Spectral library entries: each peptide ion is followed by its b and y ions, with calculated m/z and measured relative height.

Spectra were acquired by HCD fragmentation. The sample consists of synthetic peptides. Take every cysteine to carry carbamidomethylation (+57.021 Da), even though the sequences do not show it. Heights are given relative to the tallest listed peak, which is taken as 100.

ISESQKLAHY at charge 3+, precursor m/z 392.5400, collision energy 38
[182.081, 18%] = y_1
[201.123, 5%] = b_2
[252.134, 1%] = y_4²⁺
[316.182, 2%] = y_5²⁺
[319.140, 100%] = y_2
[330.166, 1%] = b_3
[390.177, 34%] = y_3
[417.198, 1%] = b_4
[423.727, 8%] = y_7²⁺
[488.248, 1%] = y_8²⁺
[503.261, 17%] = y_4
[531.764, 2%] = y_9²⁺
[631.356, 18%] = y_5
[673.352, 6%] = b_6
[759.415, 2%] = y_6
[846.447, 11%] = y_7
[975.489, 1%] = y_8

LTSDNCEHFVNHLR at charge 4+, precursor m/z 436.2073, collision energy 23
[175.119, 14%] = y_1
[215.139, 22%] = b_2
[308.172, 6%] = y_7³⁺
[393.224, 3%] = y_6²⁺
[425.262, 12%] = y_3
[442.544, 9%] = y_10³⁺
[461.754, 5%] = y_7²⁺
[480.886, 9%] = y_11³⁺
[509.897, 100%] = y_12³⁺
[523.237, 13%] = b_13³⁺
[526.275, 5%] = y_8²⁺
[543.579, 62%] = y_13³⁺
[606.291, 14%] = y_9²⁺
[663.312, 37%] = y_10²⁺
[720.826, 45%] = y_11²⁺
[764.341, 13%] = y_12²⁺
[785.442, 4%] = y_6

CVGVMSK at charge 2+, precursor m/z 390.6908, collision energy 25
[147.113, 14%] = y_1
[234.145, 18%] = y_2
[260.106, 14%] = b_2
[317.128, 6%] = b_3
[365.185, 19%] = y_3
[416.196, 2%] = b_4
[464.254, 5%] = y_4
[521.275, 100%] = y_5
[620.344, 14%] = y_6

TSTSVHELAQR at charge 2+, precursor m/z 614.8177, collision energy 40
[175.119, 39%] = y_1
[189.087, 32%] = b_2
[303.178, 8%] = y_2
[374.215, 19%] = y_3
[377.204, 61%] = y_6²⁺
[426.738, 7%] = y_7²⁺
[470.254, 11%] = y_8²⁺
[487.299, 44%] = y_4
[520.778, 11%] = y_9²⁺
[564.294, 9%] = y_10²⁺
[613.294, 6%] = b_6
[616.341, 67%] = y_5
[742.337, 5%] = b_7
[753.400, 100%] = y_6
[852.469, 22%] = y_7
[855.421, 4%] = b_8
[939.501, 28%] = y_8
[1040.548, 15%] = y_9
[1127.580, 4%] = y_10

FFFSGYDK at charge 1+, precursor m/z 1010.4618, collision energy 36
[262.140, 74%] = y_2
[295.144, 96%] = b_2
[425.203, 56%] = y_3
[442.213, 33%] = b_3
[482.225, 82%] = y_4
[569.257, 100%] = y_5
[716.325, 48%] = y_6
[863.393, 32%] = y_7